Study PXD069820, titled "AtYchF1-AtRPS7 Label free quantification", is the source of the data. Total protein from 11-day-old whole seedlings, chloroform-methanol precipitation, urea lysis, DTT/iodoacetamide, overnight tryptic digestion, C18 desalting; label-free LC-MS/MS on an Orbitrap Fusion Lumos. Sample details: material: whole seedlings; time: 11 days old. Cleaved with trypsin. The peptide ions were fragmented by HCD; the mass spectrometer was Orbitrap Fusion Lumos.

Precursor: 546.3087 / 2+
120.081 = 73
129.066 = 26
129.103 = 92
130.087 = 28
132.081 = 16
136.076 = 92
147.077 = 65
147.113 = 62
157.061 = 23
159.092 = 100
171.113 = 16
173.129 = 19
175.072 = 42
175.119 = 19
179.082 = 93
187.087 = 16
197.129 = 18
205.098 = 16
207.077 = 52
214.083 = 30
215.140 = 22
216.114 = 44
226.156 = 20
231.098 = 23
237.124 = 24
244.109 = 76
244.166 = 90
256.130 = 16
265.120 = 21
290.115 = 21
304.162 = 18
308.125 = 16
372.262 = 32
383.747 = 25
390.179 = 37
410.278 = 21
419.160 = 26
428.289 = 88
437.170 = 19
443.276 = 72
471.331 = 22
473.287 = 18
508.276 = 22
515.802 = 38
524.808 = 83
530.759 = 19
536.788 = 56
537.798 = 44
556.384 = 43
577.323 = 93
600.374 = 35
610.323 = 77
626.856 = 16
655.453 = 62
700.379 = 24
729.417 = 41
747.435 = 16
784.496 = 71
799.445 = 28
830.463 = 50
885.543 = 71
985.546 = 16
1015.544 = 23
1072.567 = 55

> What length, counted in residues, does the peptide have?
It contains 9 residues.

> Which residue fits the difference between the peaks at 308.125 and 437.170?
The spacing comes out at 129.045. That corresponds to glutamate (E), residue mass 129.043.

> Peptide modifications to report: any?
Yes. On the peptide: carbamylation on the N-terminus.

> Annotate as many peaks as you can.
147.113 y1 | 428.289 y4 | 556.384 y5 | 655.453 y6 | 784.496 y7 | 885.543 y8 | 443.276 y8 2+ | 207.077 b1 | 308.125 b2 | 437.170 b3 | 129.103 y1-H2O | 130.087 y1-NH3 | 410.278 y4-H2O | 383.747 y7-H2O 2+ | 290.115 b2-H2O | 419.160 b3-H2O | 179.082 a1 | 537.798 precursor-NH3 2+ | 136.076 Y immonium

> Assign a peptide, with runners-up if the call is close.
(carb)-YTEVKPALK
ID confidence: 85%

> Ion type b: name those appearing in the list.
b1, b2 and b3.

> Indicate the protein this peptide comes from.
5-methyltetrahydropteroyltriglutamate--homocysteine methyltransferase 1 (MS1, O50008), residues 740 to 748; it is shared, with other genes numbering 4.

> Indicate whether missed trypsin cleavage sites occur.
Count: 0.